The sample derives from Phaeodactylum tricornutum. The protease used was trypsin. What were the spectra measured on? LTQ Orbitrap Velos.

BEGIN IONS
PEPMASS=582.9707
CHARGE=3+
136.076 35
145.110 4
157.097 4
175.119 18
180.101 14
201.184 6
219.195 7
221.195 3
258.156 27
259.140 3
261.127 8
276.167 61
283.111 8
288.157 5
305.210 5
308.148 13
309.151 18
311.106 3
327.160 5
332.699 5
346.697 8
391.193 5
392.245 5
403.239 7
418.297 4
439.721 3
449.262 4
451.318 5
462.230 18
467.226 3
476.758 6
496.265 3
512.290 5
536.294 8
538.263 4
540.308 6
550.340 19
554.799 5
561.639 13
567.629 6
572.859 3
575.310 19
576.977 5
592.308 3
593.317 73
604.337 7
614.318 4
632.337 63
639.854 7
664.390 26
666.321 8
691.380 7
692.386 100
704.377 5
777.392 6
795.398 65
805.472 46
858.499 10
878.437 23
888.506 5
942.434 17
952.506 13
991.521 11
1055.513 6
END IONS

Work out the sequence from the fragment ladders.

Precursor m/z 582.9707 at 3+ works out to 1745.890 Da neutral mass.

Series: y; read from: C-terminus; start: water plus a proton (19.018):
y1 175.119: +156.101 = R
y2 276.167: +101.048 = T
y3 391.193: +115.026 = D
y4 462.230: +71.037 = A
y5 575.310: +113.080 = L/I
y6 632.337: +57.027 = G
y7 795.398: +163.061 = Y
y8 942.434: +147.036 = M(+15.99)
y9 1055.513: +113.079 = L/I
From: last y ion; to: whole peptide (MH+); difference: 691.38 = a stretch of undetermined residues

b series, N-terminal end first, starting from the mass of a proton (1.007):
b1 392.245: +391.238 = S with the terminal +304.21
b2 449.262: +57.017 = G
b3 536.294: +87.032 = S
b4 593.317: +57.023 = G
b5 692.386: +99.069 = V
b6 805.472: +113.086 = L/I
b7 952.506: +147.034 = M(+15.99)

The matched peptide reads [iTRAQ8plex]-SGSGVLM[Oxidation]YGLADTR and has a calculated mass of 1745.892 Da. These steps cannot tell L from I.

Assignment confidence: 0.99
Fragment matches: 136.076 Imm-Y, 157.097 int. GV, 175.119 y1, 258.156 y2-H2O, 259.140 y2-NH3, 261.127 int. LM[Oxidation], 276.167 y2, 283.111 int. M[Oxidation]Y-CO, 288.157 y5 2+, 305.210 whole tag, 311.106 int. M[Oxidation]Y, 391.193 y3, 392.245 b1, 449.262 b2, 462.230 y4, 536.294 b3, 561.639 precursor-CH4SO 3+, 575.310 y5, 593.317 b4, 614.318 y6-H2O, 632.337 y6, 664.390 a5, 692.386 b5, 777.392 y7-H2O, 795.398 y7, 805.472 b6, 878.437 y8-CH4SO, 888.506 b7-CH4SO, 942.434 y8, 952.506 b7, 991.521 y9-CH4SO, 1055.513 y9